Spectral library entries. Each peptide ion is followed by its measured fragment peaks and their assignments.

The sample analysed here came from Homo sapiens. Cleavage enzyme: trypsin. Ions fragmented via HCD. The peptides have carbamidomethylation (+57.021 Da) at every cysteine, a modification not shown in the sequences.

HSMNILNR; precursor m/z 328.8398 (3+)
110.072   50 = H immonium
112.087   5 = R-NH3 immonium
115.087   3
116.071   4
143.082   4
152.082   5
155.118   8
157.072   7
157.109   3 = y1-H2O+
158.093   13 = y1-NH3+
164.576   4
166.086   3
175.119   53 = y1+
179.092   5
180.077   5
183.113   11
191.085   2 = internal SM-CO
194.092   3
195.076   3
195.089   3
196.073   3
197.103   3 = a2+
207.088   6 = b2-H2O+
211.593   3
212.104   3
213.086   6
219.080   3 = internal SM
225.098   58 = b2+
228.134   5 = internal NI
238.082   7
245.624   7
254.125   6
255.109   17
268.141   27
269.626   17
271.151   3 = y2-H2O+
272.135   57 = y2-NH3+
289.162   92 = y2+
300.132   3
308.118   41
320.118   7
326.128   2
333.123   3 = internal SMN
338.128   8 = b3-H2O+
350.183   6
356.138   16 = b3+
367.208   7
368.191   4
384.235   2 = y3-H2O+
385.219   12 = y3-NH3+
402.246   100 = y3+
407.151   3
424.175   5
425.160   5
442.187   9 = a4+
452.171   18 = b4-H2O+
470.182   58 = b4+
515.331   7 = y4+
525.315   3
538.248   5
555.272   7 = a5+
565.256   3 = b5-H2O+
566.240   6 = b5-NH3+
583.266   9 = b5+
Reliability: 99%

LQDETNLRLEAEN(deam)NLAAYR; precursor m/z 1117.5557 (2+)
131.118   6
155.081   7
158.092   7 = y1-NH3+
175.119   39 = y1+
242.150   13 = b2+
244.093   4 = internal QD
321.157   12 = y2-NH3+
338.183   6 = y2+
392.193   6 = y3-NH3+
409.217   10 = y3+
463.228   4 = y4-NH3+
480.254   5 = y4+
486.217   5 = b4+
494.290   4
575.879   5
581.815   4
593.335   6 = y5+
648.224   4
690.354   7 = y6-NH3+
707.383   100 = y6+
767.399   10 = y13++
799.441   12
822.412   19 = y7+
824.418   6 = y14++
844.409   5
874.950   16 = y15++
877.922   7 = b15++
898.490   5
930.455   9 = y16-H2O++
939.469   53 = y16++
970.485   6 = b8+
996.964   7
1015.536   8
1022.491   17 = y9+
1042.500   6
1061.001   4 = y18++
1087.025   5
1088.026   5
1095.031   6
1100.021   8
1108.555   17 = p-H2O++
1109.050   32 = p-NH3++
1151.530   16 = y10+
1184.617   5 = a10+
1204.967   5
1212.626   13 = b10+
1220.188   5
1264.614   22 = y11+
1265.598   8
1310.281   5
1403.673   8 = y12-NH3+
1412.696   14 = b12+
1413.673   5
1430.686   6
1455.717   5
1516.754   5 = y13-NH3+
1527.729   56 = b13+
1630.773   6
1634.853   4
1725.334   4
1727.825   5
1786.467   5
1825.840   6
1869.900   5
Reliability: 99%